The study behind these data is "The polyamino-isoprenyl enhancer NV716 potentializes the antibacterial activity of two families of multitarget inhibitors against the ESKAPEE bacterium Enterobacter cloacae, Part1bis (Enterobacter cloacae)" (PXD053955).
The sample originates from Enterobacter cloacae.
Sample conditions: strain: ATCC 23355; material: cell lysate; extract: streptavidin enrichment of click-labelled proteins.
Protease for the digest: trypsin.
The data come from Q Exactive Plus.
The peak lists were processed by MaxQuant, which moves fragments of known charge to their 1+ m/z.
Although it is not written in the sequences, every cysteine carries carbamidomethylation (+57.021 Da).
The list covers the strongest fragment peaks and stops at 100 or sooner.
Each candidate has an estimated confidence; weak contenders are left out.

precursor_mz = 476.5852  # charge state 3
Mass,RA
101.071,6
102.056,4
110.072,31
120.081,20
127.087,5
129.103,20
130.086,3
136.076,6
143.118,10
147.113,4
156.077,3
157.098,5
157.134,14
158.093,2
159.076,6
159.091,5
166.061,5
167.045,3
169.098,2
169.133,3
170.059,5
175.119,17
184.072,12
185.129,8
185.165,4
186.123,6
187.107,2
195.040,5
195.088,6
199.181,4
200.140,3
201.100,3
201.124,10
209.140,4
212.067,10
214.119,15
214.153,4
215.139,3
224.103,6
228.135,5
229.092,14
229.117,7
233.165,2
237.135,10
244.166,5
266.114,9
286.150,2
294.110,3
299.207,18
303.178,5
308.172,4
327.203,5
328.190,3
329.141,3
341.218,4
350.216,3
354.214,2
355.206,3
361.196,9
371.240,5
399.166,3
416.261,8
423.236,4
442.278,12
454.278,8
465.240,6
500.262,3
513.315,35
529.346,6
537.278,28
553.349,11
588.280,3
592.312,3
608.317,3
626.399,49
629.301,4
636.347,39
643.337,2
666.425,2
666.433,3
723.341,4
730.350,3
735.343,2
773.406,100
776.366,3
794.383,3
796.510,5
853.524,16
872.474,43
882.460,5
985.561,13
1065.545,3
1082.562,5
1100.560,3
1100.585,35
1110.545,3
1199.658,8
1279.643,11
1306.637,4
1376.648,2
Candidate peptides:
1. NNVDIVHVNTFR (0.99)
Chemical formula: C62H98N20O19
Share of listed intensity explained: 47%
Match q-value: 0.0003
Taxon: Enterobacter cloacae
Precursor neutral mass: 1426.734 Da
Assignments:
  175.119 y1
  423.236 y3
  537.278 y4
  636.347 y5
  773.406 y6
  872.474 y7
  985.561 y8
  1100.585 y9
  1199.658 y10
  229.092 b2
  158.093 y1-NH3
  212.067 b2-NH3
  201.100 a2
  186.123 internal-NV-CO
  201.124 internal-DI-CO
  209.140 internal-VH-CO
  214.119 internal-NV
  229.117 internal-DI
  237.135 internal-VH
  350.216 internal-IVH
  110.072 imm H
  120.081 imm F